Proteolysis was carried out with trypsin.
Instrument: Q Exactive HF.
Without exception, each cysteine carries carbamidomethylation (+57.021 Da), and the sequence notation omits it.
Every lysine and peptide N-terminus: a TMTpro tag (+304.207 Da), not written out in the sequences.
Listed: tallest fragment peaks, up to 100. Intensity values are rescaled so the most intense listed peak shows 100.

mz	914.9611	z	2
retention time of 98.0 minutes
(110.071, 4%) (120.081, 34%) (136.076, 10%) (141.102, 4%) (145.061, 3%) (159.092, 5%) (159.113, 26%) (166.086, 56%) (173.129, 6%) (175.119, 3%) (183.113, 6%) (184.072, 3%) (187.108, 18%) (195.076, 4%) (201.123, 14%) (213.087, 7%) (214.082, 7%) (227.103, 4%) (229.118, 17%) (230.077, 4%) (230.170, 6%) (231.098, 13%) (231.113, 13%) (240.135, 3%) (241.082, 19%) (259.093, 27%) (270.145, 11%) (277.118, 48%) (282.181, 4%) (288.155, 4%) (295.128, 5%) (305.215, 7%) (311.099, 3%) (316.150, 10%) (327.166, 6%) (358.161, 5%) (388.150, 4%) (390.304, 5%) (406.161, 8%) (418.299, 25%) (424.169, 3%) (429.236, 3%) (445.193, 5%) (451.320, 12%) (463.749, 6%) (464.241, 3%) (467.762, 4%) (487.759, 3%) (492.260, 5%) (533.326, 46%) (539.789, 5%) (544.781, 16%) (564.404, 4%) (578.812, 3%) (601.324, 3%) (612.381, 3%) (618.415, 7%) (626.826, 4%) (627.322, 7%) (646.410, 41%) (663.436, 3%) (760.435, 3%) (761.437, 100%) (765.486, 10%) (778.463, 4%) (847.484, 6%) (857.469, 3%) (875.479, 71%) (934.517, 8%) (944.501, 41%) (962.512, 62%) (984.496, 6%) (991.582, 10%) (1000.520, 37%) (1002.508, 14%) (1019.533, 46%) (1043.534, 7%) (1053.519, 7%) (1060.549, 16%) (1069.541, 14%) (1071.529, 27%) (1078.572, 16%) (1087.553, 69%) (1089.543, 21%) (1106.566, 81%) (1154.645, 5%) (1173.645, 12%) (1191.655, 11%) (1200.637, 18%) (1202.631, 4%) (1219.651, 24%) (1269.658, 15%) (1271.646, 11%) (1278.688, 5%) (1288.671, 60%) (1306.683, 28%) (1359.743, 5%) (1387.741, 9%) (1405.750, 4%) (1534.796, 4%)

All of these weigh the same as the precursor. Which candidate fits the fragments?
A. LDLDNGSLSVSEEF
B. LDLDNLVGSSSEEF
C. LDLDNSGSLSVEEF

Option C: LDLDNSGSLSVEEF.

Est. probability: 0.99
Identified fragments: 120.081 is imm(F), 145.061 is internal SG, 159.113 is internal SV-CO, 166.086 is y1, 173.129 is internal SL-CO, 183.113 is internal SL-H2O, 187.108 is internal SV, 201.123 is internal SL, 229.118 is internal DL, 230.077 is internal DN, 231.098 is internal EE-CO, 241.082 is internal EE-H2O, 259.093 is internal EE, 270.145 is internal SLS-H2O, 277.118 is y2-H2O, 288.155 is internal SLS, 295.128 is y2, 305.215 is intact tag, 316.150 is internal SVE, 358.161 is internal VEE, 390.304 is a1, 406.161 is y3-H2O, 418.299 is b1, 424.169 is y3, 429.236 is internal LSVE, 445.193 is internal SVEE, 533.326 is b2, 618.415 is a3, 646.410 is b3, 761.437 is b4, 847.484 is a5, 857.469 is b5-H2O, 875.479 is b5, 934.517 is a6, 944.501 is b6-H2O, 962.512 is b6, 1002.508 is b7-NH3, 1019.533 is b7, 1078.572 is a8, 1089.543 is b8-NH3, 1106.566 is b8, 1191.655 is a9, 1202.631 is b9-NH3, 1219.651 is b9, 1278.688 is a10, 1288.671 is b10-H2O, 1306.683 is b10, 1387.741 is b11-H2O, 1405.750 is b11, 1534.796 is b12